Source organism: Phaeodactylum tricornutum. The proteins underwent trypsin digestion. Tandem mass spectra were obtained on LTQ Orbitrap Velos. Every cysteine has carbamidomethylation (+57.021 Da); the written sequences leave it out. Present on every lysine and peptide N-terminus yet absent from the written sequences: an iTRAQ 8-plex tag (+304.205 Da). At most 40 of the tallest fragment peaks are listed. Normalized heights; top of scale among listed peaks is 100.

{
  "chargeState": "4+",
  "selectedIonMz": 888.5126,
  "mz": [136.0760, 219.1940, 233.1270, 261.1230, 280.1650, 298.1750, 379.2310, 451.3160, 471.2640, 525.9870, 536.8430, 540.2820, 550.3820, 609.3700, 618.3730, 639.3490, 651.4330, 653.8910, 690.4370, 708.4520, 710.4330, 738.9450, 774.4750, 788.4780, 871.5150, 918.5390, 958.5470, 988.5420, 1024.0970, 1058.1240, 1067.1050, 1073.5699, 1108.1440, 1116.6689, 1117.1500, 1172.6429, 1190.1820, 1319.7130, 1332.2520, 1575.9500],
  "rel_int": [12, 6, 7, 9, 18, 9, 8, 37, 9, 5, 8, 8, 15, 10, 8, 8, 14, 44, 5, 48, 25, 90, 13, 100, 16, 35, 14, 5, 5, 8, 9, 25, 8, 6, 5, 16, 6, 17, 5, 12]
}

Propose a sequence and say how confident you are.
  RALVQLSYAIGVPYPLSVFVDSYGTVK, probability 99%

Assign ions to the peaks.
mz,ion
136.08,imm(Y)
233.13,internal PY-CO
261.12,internal PY
280.17,internal PLS-H2O
298.18,internal PLS
451.32,y1
471.26,y6-NH3²⁺
536.84,b7²⁺
550.38,y2
609.37,b8-H2O²⁺
618.37,b8²⁺
651.43,y3
653.89,b9²⁺
690.44,y4-H2O
708.45,y4
710.43,b10²⁺
738.95,b11²⁺
788.48,b12²⁺
871.52,y5
918.54,b14²⁺
958.55,y6
988.54,y15²⁺
1058.12,b17-H2O²⁺
1073.57,y7
1108.14,b18-NH3²⁺
1172.64,y8
1190.18,b19²⁺
1319.71,y9
1332.25,b22-NH3²⁺
1575.95,b12

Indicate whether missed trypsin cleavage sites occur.
Missed after R1; count 1.

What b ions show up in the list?
b7, b8, b9, b10, b11, b12, b14 and b19.